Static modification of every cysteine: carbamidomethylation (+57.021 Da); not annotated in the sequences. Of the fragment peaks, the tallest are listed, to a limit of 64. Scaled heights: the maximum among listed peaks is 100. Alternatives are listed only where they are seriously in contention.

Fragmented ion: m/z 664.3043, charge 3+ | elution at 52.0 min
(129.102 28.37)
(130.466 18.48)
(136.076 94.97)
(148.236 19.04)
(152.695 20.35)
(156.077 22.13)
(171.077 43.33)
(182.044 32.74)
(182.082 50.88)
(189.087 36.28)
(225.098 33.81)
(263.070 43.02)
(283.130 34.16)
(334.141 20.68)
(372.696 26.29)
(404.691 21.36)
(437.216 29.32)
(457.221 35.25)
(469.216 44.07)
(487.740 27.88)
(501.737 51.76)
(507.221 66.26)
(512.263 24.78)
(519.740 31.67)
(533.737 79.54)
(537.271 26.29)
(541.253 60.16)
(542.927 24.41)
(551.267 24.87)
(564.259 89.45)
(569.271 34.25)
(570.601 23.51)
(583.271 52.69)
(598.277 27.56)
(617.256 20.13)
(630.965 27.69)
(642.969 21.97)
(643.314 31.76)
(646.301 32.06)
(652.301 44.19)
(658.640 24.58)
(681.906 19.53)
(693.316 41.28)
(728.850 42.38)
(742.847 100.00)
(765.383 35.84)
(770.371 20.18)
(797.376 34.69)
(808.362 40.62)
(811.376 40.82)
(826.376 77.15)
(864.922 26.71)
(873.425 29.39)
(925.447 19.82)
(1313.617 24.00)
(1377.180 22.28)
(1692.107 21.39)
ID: DM[+15.9949]FRKNEEVYGVHSTY
Confidence in the match: 99%
Molecular formula: C87H127N23O29S
Calculated mass: 1989.8891 Da
Mass error: +1.0 ppm
Matched intensity: 47%
Ions assigned: y1 (182.082), y2 (283.130), y4 (507.221), y7 (826.376), y8 (925.447), y14^2 (864.922), b2 (263.070), b6^2 (404.691), b7^2 (469.216), b8^2 (533.737), b9^2 (583.271), b11^2 (693.316), b12^2 (742.847), b13^2 (811.376), b7-CH4SO (873.425), parent-CH4SO^3 (642.969), ST-H2O internal (171.077), ST internal (189.087), HS internal (225.098), YGVH internal (457.221), imm(Y) (136.076)

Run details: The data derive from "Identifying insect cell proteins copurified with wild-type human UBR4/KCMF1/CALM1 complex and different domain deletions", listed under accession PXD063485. Material from Trichoplusia ni was analysed. Conditions of this sample: strain: High Five cells; material: purified recombinant human UBR4/KCMF1/CALM1 complex with copurified insect proteins; extract: HisTrap affinity and size-exclusion purification. Proteins were subjected to digestion with Asp-N. The mass spectrometer used was Orbitrap Exploris 480, with HCD as the fragmentation method.